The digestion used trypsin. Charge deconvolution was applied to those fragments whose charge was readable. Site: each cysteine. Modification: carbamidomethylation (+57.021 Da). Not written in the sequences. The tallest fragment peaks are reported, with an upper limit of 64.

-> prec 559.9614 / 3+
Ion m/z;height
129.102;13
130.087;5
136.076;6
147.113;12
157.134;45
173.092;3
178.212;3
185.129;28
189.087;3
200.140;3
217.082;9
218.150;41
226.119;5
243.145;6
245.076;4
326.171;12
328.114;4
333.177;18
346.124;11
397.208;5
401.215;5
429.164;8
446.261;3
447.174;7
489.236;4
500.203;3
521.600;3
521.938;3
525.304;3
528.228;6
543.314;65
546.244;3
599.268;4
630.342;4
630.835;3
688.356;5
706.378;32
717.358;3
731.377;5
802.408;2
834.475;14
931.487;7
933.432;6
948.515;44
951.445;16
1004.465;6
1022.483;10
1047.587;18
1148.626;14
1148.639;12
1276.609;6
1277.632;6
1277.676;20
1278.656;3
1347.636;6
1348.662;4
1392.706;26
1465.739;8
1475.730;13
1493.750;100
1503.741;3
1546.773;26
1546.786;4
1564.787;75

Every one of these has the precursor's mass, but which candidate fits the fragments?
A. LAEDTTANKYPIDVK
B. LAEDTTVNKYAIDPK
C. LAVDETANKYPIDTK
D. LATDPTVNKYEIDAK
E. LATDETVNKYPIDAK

Option E, LATDETVNKYPIDAK. The matched b and y ions number 6 for A, 10 for B, 4 for C, 9 for D and 15 for E.

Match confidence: very strong, 99%
Peaks accounted for: 147.113 (y1), 218.150 (y2), 333.177 (y3), 446.261 (y4), 543.314 (y5), 706.378 (y6), 834.475 (y7), 948.515 (y8), 1047.587 (y9), 1148.626 (y10), 1277.676 (y11), 1392.706 (y12), 1493.750 (y13), 1564.787 (y14), 185.129 (b2), 129.102 (y1-18), 130.087 (y1-17), 200.140 (y2-18), 525.304 (y5-18), 931.487 (y8-17), 630.342 (y11-18^2), 1475.730 (y13-18), 1546.773 (y14-18), 157.134 (a2), 173.092 (internal AT), 189.087 (internal TD-28), 217.082 (internal TD), 243.145 (internal NK), 245.076 (internal DE), 326.171 (internal PID), 328.114 (internal TDE-18), 346.124 (internal TDE), 397.208 (internal PIDA), 447.174 (internal TDET), 489.236 (internal YPID), 136.076 (imm(Y))